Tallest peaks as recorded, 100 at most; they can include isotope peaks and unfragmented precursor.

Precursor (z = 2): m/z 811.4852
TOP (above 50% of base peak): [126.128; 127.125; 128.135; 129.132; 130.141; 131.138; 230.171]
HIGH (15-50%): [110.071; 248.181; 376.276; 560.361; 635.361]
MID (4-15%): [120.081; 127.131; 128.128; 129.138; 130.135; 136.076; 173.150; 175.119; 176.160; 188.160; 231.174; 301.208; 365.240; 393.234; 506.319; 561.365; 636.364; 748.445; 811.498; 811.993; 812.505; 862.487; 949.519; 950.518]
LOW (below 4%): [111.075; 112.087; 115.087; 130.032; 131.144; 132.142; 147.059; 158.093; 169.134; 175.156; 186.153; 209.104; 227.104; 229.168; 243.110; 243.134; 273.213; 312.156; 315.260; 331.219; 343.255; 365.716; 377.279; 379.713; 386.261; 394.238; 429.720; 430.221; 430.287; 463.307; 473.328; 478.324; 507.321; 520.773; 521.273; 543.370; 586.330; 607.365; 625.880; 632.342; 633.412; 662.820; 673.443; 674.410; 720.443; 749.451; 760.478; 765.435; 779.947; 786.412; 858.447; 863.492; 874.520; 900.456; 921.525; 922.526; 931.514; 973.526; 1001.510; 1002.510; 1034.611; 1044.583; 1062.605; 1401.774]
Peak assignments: 376.276 -> y1; 463.307 -> y2; 560.361 -> y3; 673.443 -> y4; 760.478 -> y5; 874.520 -> y6; 393.234 -> b1; 506.319 -> b2; 635.361 -> b3; 748.445 -> b4; 862.487 -> b5; 949.519 -> b6; 1062.605 -> b7; 931.514 -> b6-H2O; 365.240 -> a1; 478.324 -> a2; 607.365 -> a3; 921.525 -> a6; 1034.611 -> a7; 136.076 -> immonium Y; 230.171 -> intact tag; 126.128 -> reporter; 127.125 -> reporter; 127.131 -> reporter; 128.128 -> reporter; 128.135 -> reporter; 129.132 -> reporter; 129.138 -> reporter; 130.135 -> reporter; 130.141 -> reporter; 131.138 -> reporter; 131.144 -> reporter; 132.142 -> reporter isotope; 231.174 -> intact tag isotope; 377.279 -> y1 isotope; 394.238 -> b1 isotope; 507.321 -> b2 isotope; 561.365 -> y3 isotope; 636.364 -> b3 isotope; 749.451 -> b4 isotope; 863.492 -> b5 isotope; 922.526 -> a6 isotope; 950.518 -> b6 isotope
Best match: [TMT6plex]-YLELNSLPSK[TMT6plex]
Conf.: 99%
PTMs: a TMT 6/10/11-plex tag on the N-terminus and a TMT 6/10/11-plex tag on K10; Molecular formula: C69[13C]8H126N14[15N]2O21; Calculated mass: 1620.9493 Da; Precursor mass error: +4.1 ppm; Explained intensity: 78%; Bond coverage: 9 of 9; Species: Homo sapiens; Neutral mass: 1620.956 Da

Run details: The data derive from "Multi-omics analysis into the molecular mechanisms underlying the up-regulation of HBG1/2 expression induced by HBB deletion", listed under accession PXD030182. Species sampled: Homo sapiens. Sample conditions: strain: HUDEP2; material: cells; mixed conditions: wild type and HBB knockout. Enzymatic digestion was performed using trypsin. Data were collected with HCD fragmentation on LTQ Orbitrap.